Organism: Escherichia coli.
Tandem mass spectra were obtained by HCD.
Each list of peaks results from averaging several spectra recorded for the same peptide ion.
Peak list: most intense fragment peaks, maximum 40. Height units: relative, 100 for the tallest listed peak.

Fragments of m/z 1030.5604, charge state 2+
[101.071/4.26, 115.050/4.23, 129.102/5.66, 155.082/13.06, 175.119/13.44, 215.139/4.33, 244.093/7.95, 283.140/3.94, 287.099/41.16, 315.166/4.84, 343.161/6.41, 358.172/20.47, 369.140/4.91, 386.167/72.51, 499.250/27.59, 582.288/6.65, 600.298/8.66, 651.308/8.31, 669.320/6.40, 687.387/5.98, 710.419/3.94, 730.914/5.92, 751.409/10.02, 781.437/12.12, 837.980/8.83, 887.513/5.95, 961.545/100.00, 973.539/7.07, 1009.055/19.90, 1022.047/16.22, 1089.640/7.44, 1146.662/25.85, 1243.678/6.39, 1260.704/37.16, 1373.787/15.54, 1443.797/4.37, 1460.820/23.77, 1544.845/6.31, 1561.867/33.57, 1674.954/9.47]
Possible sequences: {"(+43.01)-AGDVITSLNGKPISSFAALR": "secure"}
Modified residues: carbamylation on the N-terminus | Chemical formula: C90H150N26O29 | Theoretical neutral mass: 2059.1062 Da | Matched intensity: 87% | Bond coverage: 12 of 19 | Taxon: Escherichia coli | Order taken from the database: G2-D3, P12-I13, S14-L19
Assigned peaks:
| m/z | ion |
|---|---|
| 115.050 | b1 |
| 175.119 | y1 |
| 215.139 | int. IT |
| 287.099 | b3 |
| 315.166 | int. SLN |
| 358.172 | a4 |
| 386.167 | b4 |
| 499.250 | b5 |
| 582.288 | b6-H2O |
| 600.298 | b6 |
| 669.320 | b7-H2O |
| 730.914 | y14 2+ |
| 751.409 | y7 |
| 781.437 | y15 2+ |
| 837.980 | y16 2+ |
| 887.513 | y17 2+ |
| 961.545 | y9 |
| 973.539 | y19 2+ |
| 1022.047 | precursor-NH3 2+ |
| 1089.640 | y10 |
| 1146.662 | y11 |
| 1243.678 | y12-NH3 |
| 1260.704 | y12 |
| 1373.787 | y13 |
| 1443.797 | y14-NH3 |
| 1460.820 | y14 |
| 1544.845 | y15-NH3 |
| 1561.867 | y15 |
| 1674.954 | y16 |